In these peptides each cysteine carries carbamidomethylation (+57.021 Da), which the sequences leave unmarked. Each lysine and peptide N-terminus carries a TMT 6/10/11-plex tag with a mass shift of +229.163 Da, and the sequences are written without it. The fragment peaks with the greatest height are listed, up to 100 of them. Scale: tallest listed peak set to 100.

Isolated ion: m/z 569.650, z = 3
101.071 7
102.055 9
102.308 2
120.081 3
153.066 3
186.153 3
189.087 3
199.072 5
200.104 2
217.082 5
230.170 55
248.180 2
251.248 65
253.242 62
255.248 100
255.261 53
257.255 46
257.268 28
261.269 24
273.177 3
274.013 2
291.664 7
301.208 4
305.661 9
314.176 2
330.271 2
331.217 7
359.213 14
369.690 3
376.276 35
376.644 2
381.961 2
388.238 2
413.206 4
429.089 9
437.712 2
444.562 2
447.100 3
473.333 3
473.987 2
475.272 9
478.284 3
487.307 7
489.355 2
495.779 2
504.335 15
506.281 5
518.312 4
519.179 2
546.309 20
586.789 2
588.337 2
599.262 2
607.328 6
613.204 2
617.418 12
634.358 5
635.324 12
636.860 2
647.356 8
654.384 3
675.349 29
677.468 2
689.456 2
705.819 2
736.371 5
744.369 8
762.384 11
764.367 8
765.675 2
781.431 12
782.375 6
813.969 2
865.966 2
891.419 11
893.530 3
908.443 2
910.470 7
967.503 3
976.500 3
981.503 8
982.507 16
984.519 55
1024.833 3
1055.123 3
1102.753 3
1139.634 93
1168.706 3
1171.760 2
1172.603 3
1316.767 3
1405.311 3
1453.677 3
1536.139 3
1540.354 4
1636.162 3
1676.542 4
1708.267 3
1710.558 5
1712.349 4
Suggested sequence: ASSAESEQALQK
Probability: 0.99
Lower-ranked matches: none
Modifications: only the fixed ones
Calculated monoisotopic mass: 1705.9252 Da
Bonds covered: 10 of 11
Neutral mass: 1705.928 Da
Termini: one end was not made by the enzyme
Labelled peaks:
* 376.276 = y1
* 504.335 = y2
* 617.418 = y3
* 301.208 = b1
* 388.238 = b2
* 475.272 = b3
* 546.309 = b4
* 675.349 = b5
* 762.384 = b6
* 891.419 = b7
* 487.307 = y2-NH3
* 744.369 = b6-H2O
* 518.312 = a4
* 647.356 = a5
* 101.071 = immonium Q
* 102.055 = immonium E
* 230.170 = intact tag

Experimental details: Material from Cyprinodon variegatus was analysed. Sample conditions: run type: fraction series; material: liver; sex: male; TMT mix: 5 ethinyl estradiol 100 ng/L pools and 5 solvent control (DMSO) pools; time: 7 days exposure. Digested with trypsin. Instrument = LTQ Orbitrap Elite.